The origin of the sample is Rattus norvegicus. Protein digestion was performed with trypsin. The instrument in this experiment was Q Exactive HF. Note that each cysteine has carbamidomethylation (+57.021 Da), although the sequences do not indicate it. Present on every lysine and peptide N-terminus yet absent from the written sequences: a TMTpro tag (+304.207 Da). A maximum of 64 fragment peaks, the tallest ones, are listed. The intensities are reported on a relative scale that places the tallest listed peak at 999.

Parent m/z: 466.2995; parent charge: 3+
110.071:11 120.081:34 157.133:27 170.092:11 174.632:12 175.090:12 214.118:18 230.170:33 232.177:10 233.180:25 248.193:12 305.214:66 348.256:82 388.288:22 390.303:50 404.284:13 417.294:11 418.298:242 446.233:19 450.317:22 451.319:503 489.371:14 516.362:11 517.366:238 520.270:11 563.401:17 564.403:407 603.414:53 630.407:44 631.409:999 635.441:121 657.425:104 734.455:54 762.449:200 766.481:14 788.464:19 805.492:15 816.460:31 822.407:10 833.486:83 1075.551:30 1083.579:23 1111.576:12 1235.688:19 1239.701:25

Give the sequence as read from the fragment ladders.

The 3+ precursor at m/z 466.2995 corresponds to a neutral mass of 1395.877 Da.

y ladder from the C-terminus, baseline water + proton = 19.018:
y1 451.319: +432.301 = K(+304.21)
y2 564.403: +113.084 = L/I
y3 635.441: +71.038 = A
y4 766.481: +131.040 = M
How far from the last y ion to MH+? 630.40 = a gap (residues unknown)

b series, N-terminal end first, starting from the mass of a proton (1.007):
b1 418.298: +417.291 = L/I with the terminal +304.21
b2 517.366: +99.068 = V
b3 631.409: +114.043 = N
b4 762.449: +131.040 = M
b5 833.486: +71.037 = A
Difference between MH+ less water and the last b ion: 545.39 = a gap (could be K(+304.21) + L/I, in either order)

The matched peptide reads LVNMALK and has a calculated mass of 1395.877 Da. Telling L from I takes more than these masses.

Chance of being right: 99%
Peaks accounted for: 214.118 int(VN) | 305.214 whole tag | 390.303 a1 | 418.298 b1 | 451.319 y1 | 489.371 a2 | 517.366 b2 | 564.403 y2 | 603.414 a3 | 631.409 b3 | 635.441 y3 | 734.455 a4 | 762.449 b4 | 766.481 y4 | 805.492 a5 | 816.460 b5-NH3 | 833.486 b5